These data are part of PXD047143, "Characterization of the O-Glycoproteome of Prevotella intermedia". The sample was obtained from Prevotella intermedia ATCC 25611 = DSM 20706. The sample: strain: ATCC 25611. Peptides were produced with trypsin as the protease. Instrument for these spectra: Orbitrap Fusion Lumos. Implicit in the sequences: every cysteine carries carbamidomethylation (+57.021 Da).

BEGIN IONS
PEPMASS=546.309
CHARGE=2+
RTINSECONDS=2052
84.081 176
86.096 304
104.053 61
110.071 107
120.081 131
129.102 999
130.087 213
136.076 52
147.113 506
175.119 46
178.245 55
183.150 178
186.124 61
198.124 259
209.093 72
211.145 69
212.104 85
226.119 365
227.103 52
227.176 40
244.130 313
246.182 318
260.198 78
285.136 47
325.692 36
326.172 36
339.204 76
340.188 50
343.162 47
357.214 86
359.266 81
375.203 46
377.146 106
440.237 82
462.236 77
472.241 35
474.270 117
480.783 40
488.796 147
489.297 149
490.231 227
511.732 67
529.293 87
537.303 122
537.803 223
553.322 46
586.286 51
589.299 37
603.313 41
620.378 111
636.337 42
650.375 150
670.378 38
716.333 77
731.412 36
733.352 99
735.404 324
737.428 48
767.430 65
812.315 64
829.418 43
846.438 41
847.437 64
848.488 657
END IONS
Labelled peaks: 147.11 -> y(1) +K; 246.18 -> y(2) +V; 359.27 -> y(3) +I; 620.38 -> y(5) +NF; 735.40 -> y(6) +D; 848.49 -> y(7) +L; 488.80 -> y(8)++ +K; 244.13 -> b(2) +DK; 357.21 -> b(3) +L; 472.24 -> b(4) +D; 586.29 -> b(5) +N; 733.35 -> b(6) +F; 846.44 -> b(7) +I; 129.10 -> y(1)-H2O; 130.09 -> y(1)-NH3; 226.12 -> b(2)-H2O; 227.10 -> b(2)-NH3; 339.20 -> b(3)-H2O; 340.19 -> b(3)-NH3; 285.14 -> b(5)-NH3++; 716.33 -> b(6)-NH3; 829.42 -> b(7)-NH3; 537.30 -> precursor-H2O++; 343.16 -> int LDN; 375.20 -> int NFI; 377.15 -> int DNF; 474.27 -> int NFIV; 490.23 -> int LDNF; 84.08 -> imm. K-NH3; 86.10 -> imm. L/I; 120.08 -> imm. F; 489.30 -> y(8)++ isotope
Ranked matches:
  DKLDNFIVK - near certain
PTMs: none
Molecular formula: C50H82N12O15
Monoisotopic mass: 1090.6023 Da
Bonds covered: 8 of 8
Neutral mass: 1090.603 Da
Order taken from the database: none